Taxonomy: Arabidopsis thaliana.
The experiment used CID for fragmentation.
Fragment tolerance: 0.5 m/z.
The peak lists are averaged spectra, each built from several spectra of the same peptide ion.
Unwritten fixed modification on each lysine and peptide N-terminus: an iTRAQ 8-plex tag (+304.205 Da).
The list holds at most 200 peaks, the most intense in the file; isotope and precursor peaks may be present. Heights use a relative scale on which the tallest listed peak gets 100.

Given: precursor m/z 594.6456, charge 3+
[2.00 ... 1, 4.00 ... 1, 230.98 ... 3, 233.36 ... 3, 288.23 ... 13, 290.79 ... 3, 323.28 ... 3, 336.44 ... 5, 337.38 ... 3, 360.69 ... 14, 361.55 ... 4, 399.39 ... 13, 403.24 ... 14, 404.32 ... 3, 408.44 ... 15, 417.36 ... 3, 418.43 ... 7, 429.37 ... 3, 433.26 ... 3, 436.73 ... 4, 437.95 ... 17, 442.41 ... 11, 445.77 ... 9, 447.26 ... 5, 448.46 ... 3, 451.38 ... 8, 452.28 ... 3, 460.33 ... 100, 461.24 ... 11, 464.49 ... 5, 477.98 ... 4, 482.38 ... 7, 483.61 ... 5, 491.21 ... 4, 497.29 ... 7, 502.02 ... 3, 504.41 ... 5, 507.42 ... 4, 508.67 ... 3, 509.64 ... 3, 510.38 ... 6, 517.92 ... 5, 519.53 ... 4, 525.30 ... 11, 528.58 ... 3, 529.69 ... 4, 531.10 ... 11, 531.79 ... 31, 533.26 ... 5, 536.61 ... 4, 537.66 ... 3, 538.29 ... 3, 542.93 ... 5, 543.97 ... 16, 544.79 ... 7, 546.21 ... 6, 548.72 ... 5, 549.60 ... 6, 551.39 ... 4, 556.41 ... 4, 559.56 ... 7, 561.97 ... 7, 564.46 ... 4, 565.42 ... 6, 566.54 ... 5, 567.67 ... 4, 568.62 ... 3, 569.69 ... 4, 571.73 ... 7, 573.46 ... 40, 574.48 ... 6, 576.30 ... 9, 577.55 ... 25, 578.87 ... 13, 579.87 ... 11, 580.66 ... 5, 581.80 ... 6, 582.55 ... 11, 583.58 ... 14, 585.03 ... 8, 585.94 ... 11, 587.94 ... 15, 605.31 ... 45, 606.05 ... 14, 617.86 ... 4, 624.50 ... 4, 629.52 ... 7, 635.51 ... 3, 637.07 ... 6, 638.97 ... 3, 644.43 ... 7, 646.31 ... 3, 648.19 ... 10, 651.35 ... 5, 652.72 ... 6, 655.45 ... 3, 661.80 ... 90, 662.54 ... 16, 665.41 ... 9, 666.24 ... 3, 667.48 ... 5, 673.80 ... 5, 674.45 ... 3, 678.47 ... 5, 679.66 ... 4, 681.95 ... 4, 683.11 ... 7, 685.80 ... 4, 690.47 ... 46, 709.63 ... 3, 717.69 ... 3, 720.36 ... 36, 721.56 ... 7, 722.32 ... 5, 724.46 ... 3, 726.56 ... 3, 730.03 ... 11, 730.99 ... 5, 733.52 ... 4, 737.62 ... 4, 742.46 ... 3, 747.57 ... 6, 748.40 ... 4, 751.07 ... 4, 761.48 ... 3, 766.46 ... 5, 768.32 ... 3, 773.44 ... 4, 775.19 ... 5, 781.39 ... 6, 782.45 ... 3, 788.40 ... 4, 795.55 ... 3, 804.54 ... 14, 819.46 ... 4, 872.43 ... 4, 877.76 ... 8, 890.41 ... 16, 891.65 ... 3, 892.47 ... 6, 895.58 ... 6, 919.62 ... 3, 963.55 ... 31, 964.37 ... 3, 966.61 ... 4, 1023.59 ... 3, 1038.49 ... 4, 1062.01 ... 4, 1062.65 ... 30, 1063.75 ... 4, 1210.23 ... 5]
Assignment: IN(+0.98)GEDEVFIGDIR (prob. 0.99)
Modified residues: deamidation on N2 | Chemical formula: C71[13C]7H124N19[15N]O27 | Bonds covered: 8 of 12 | Species: Arabidopsis thaliana | Order not shown by the fragments: N2-E6
Assignments:
m/z 460.33: y4
m/z 661.80: b9 2+
m/z 690.47: b10 2+
m/z 605.31: b8 2+
m/z 573.46: y5
m/z 720.36: y6
m/z 963.55: b6
m/z 531.79: b7 2+
m/z 1062.65: b7
m/z 587.94: y10-H2O 2+
m/z 804.54: b12 2+
m/z 360.69: y6 2+
m/z 403.24: y3
m/z 288.23: y2
m/z 442.41: y4-H2O
m/z 461.24: y4 isotope
m/z 418.43: b1
m/z 574.48: y5 isotope
m/z 819.46: y7
m/z 404.32: y3 isotope
m/z 964.37: b6 isotope